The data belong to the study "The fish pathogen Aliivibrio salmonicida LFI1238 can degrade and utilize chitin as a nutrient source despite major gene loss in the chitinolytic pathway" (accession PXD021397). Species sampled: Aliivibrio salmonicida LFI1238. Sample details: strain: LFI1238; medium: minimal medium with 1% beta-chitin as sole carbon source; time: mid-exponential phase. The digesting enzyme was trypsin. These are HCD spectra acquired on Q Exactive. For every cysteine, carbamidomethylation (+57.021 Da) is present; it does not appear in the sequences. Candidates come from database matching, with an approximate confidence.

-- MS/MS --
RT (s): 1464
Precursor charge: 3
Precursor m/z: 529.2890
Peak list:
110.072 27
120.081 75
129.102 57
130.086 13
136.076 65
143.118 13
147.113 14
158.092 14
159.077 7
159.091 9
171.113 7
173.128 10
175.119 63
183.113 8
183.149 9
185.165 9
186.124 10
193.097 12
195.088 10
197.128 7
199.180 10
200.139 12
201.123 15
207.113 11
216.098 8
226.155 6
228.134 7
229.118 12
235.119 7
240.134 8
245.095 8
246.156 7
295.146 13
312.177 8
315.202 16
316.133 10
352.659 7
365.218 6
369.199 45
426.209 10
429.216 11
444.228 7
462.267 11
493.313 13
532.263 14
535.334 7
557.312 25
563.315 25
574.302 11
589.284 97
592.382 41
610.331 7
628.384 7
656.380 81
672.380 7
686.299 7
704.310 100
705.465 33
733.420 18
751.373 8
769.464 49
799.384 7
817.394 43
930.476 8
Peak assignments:
* 175.119 = y1 +R
* 312.177 = y2 +H
* 369.199 = y3 +G
* 532.263 = y4 +Y
* 589.284 = y5 +G
* 295.146 = y5^2
* 704.310 = y6 +D
* 352.659 = y6^2
* 817.394 = y7 +L
* 930.476 = y8 +I
* 226.155 = b2 +KP
* 444.228 = b4 +M[+15.9949]A
* 557.312 = b5 +L
* 656.380 = b6 +V
* 769.464 = b7 +I
* 158.092 = y1-NH3
* 686.299 = y6-H2O
* 799.384 = y7-H2O
* 493.313 = b5-CH4SO
* 592.382 = b6-CH4SO
* 705.465 = b7-CH4SO
* 628.384 = a6
* 195.088 = GH internal
* 201.123 = LD-CO internal
* 229.118 = LD internal
* 245.095 = PM[+15.9949] internal
* 316.133 = PM[+15.9949]A internal
* 429.216 = PM[+15.9949]AL internal
* 110.072 = imm(H)
* 136.076 = imm(Y)
Candidate peptides:
1. KPM[+15.9949]ALVILDGYGHR | 99%
Precursor error: +0.3 ppm
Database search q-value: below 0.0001
Protein: 2,3-bisphosphoglycerate-independent phosphoglycerate mutase (gpmI, B6EHF5)
Organism: Aliivibrio salmonicida